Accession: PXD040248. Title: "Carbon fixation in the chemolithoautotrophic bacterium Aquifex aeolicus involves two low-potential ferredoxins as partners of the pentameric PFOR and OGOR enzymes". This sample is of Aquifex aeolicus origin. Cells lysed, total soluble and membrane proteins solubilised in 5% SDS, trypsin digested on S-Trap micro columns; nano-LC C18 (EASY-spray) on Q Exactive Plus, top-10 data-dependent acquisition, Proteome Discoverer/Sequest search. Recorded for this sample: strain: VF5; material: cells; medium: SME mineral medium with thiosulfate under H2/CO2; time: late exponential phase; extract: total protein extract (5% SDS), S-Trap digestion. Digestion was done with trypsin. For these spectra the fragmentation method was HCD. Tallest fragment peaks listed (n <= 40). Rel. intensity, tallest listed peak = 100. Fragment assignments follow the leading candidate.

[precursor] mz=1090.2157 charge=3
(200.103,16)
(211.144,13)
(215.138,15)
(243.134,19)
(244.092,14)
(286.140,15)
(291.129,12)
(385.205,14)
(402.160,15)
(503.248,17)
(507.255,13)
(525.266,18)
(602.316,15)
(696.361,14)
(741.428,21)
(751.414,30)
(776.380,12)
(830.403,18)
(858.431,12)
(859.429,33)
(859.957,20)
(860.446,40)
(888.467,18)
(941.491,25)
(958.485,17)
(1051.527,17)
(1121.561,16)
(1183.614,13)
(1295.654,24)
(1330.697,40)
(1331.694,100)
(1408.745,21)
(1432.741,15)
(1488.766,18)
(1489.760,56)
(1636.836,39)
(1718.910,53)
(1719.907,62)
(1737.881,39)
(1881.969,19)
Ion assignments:
ion	m/z
y15 iso1	1719.907
y26-NH3 2+	1489.760
y15	1718.910
y7	751.414
y16 2+	941.491
y11	1295.654
y12	1408.745
y15 2+	859.957
y16	1881.969
y8	888.467
internal PIYE	503.248
y9	1051.527
internal PIYEV	602.316
b4	402.160
internal EVG	286.140
y12-NH3 2+	696.361
internal VGEV	385.205
Interpretation: ASDQPIYEVGEVVYPNVIMIYHPQVITHG (90%)
PTMs: none
Theoretical neutral mass: 3267.6274 Da
Matched intensity: 44%
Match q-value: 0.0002
Source protein: Ferredoxin oxidoreductase gamma subunit (forG2, O67231)
Position in protein: 55-83
Taxon: Aquifex aeolicus
Order not shown by the fragments: A1-Q4, P5-V13, P15-V17, M19-I20, P23-G29